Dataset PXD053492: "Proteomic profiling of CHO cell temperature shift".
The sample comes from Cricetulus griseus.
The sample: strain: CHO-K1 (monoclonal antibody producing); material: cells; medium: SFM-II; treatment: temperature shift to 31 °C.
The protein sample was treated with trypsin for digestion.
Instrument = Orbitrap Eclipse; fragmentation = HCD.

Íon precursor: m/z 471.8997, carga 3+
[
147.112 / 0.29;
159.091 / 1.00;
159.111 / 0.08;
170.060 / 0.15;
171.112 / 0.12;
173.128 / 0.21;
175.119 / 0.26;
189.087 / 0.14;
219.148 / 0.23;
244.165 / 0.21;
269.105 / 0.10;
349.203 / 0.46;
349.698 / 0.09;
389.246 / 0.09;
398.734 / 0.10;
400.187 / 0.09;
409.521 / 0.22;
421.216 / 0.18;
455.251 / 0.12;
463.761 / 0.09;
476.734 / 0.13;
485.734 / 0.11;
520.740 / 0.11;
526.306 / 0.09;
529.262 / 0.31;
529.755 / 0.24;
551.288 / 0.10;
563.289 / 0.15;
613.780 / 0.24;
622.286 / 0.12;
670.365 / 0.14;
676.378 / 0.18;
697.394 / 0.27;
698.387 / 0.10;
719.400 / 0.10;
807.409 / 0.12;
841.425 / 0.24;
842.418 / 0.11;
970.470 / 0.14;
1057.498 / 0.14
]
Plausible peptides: {"GIWSEGNGSHTIR": "very high, 99%"}
Formula: C60H92N20O20 | Monoisotopic mass: 1412.6797 Da | Matched intensity: 46% | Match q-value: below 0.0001 | Order not fixed by the main ion series: G1-I2, G6-N7, G8-S9, T11-I12
Labelled peaks: [(159.091, "immonium W"), (171.112, "b2"), (175.119, "y1"), (389.246, "y3"), (421.216, "y8^2+"), (476.734, "y9-18^2+"), (485.734, "y9^2+"), (520.740, "y10-17^2+"), (526.306, "y4"), (529.262, "y10^2+"), (613.780, "y11-17^2+"), (622.286, "y11^2+"), (670.365, "y6"), (841.425, "y8"), (970.470, "y9"), (1057.498, "y10")]